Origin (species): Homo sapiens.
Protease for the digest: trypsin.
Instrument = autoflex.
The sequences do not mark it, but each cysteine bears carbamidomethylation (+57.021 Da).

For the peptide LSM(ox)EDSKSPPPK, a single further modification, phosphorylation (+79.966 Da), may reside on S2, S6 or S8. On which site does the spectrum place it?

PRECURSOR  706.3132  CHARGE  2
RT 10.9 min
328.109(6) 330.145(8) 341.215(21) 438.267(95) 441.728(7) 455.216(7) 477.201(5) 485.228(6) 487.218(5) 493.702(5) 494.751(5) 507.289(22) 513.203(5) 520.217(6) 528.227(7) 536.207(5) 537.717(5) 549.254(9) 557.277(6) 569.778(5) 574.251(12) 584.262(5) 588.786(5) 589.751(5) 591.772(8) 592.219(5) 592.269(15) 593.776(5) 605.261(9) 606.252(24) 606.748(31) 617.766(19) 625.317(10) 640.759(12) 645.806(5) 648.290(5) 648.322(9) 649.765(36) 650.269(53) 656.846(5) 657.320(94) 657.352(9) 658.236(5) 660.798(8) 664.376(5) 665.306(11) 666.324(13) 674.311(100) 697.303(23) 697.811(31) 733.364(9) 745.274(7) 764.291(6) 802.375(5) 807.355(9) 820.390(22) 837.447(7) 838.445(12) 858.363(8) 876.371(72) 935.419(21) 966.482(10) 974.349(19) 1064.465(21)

Ion(s) y5 at 605.261, y6 at 733.364 and b7 at 807.355: match for S8, no match for S6. The ions y10^2 at 606.252, y7 at 820.390 and y8 at 935.419 fit S8 and not S2. Localized to S8: LSM(ox)EDSKS(ph)PPPK.

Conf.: 99%
What each peak is:
* 330.145 = b3-18
* 341.215 = y3
* 438.267 = y4
* 477.201 = b4
* 487.218 = b9-98^2
* 507.289 = y5-98
* 528.227 = b5-64
* 536.207 = b9^2
* 557.277 = y10-98^2
* 574.251 = y10-64^2
* 584.262 = b11-98^2
* 592.219 = b5
* 605.261 = y5
* 606.252 = y10^2
* 606.748 = y10^2+i
* 617.766 = y11-64^2
* 640.759 = y11-18^2
* 649.765 = y11^2
* 650.269 = y11^2+i
* 657.320 = p-98^2
* 674.311 = p-64^2
* 697.303 = p-18^2
* 697.811 = p-17^2
* 733.364 = y6
* 802.375 = y7-18
* 807.355 = b7
* 820.390 = y7
* 837.447 = y8-98
* 876.371 = b8-98
* 935.419 = y8
* 966.482 = y9-98
* 974.349 = b8
* 1064.465 = y9